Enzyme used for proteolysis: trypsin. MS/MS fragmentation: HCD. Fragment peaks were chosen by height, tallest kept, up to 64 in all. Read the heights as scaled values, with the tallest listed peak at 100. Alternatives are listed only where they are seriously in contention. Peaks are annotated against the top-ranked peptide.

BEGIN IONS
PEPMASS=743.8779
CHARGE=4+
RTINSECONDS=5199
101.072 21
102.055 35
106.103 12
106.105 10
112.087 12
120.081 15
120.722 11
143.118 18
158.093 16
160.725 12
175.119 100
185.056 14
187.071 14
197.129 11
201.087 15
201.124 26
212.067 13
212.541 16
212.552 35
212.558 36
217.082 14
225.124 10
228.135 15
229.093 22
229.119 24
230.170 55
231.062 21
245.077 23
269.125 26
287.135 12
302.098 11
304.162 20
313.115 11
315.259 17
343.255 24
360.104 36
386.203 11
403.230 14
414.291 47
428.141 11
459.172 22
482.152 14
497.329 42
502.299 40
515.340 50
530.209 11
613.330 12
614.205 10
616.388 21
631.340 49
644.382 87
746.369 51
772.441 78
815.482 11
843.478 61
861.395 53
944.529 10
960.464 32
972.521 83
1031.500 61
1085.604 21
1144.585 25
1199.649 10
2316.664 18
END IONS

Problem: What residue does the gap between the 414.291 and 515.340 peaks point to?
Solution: For a gap of 101.049, the match is threonine (T), with residue mass 101.048.

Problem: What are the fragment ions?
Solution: y1 +R at 175.12, y2 +E at 304.16, y3 +V at 403.23, y4 +V at 502.30, y5 +E at 631.34, y6 +D at 746.37, y7 +D at 861.40, y8 +V at 960.46, y9 +A at 1031.50, y10 +I at 1144.59, b1 +[TMT6plex]-L at 343.26, b2 +A at 414.29, b3 +T at 515.34, b4 +E at 644.38, b5 +Q at 772.44, b6 +A at 843.48, b7 +E at 972.52, b8 +L at 1085.60, b9 +N at 1199.65, y1-NH3 at 158.09, y2-NH3 at 287.14, y3-NH3 at 386.20, y5-H2O at 613.33, b3-H2O at 497.33, a1 at 315.26, a4 at 616.39, a6 at 815.48, a7 at 944.53, internal DA at 187.07, internal AE at 201.09, internal DI-CO at 201.12, internal TD at 217.08, internal LN at 228.14, internal NN at 229.09, internal DI at 229.12, internal DD at 231.06, internal DE at 245.08, internal DAD at 302.10, internal DDE at 360.10, internal VDDE at 459.17, Imm-Q at 101.07, Imm-E at 102.06, Imm-R-NH3 at 112.09, cleaved tag at 230.17

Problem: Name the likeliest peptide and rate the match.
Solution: [TMT6plex]-LATEQAELNNTDADIIAVDDEVVER
Match confidence: almost certain

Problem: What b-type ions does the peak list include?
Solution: b1, b2, b3, b4, b5, b6, b7, b8 and b9.

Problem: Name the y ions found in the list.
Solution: y1, y2, y3, y4, y5, y6, y7, y8, y9 and y10.